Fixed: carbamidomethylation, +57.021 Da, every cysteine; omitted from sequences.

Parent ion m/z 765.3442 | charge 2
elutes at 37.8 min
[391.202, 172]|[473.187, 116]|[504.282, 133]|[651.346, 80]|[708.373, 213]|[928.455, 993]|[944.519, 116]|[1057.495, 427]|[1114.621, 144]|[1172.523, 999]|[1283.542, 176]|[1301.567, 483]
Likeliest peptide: DLEDEYGGFLSER (confidence 0.99)
Modified residues: none; Elemental formula: C66H96N16O26; Backbone bonds with an ion: 7 of 12; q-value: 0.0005; Observed mass: 1528.674 Da; Order not fixed by the main ion series: D1-L2, Y6-G7, L10-R13
Identified fragments: b4 at 473.187, y4 at 504.282, y5 at 651.346, y6 at 708.373, y8 at 928.455, y9 at 1057.495, y10 at 1172.523, y11 at 1301.567

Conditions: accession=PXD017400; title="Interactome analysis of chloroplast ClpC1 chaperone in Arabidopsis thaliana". This sample is of Arabidopsis thaliana origin. Recorded for this sample: material: rosette leaf, StrepTactin affinity eluate. Peptides were produced with trypsin as the protease. Data acquired on Q Exactive.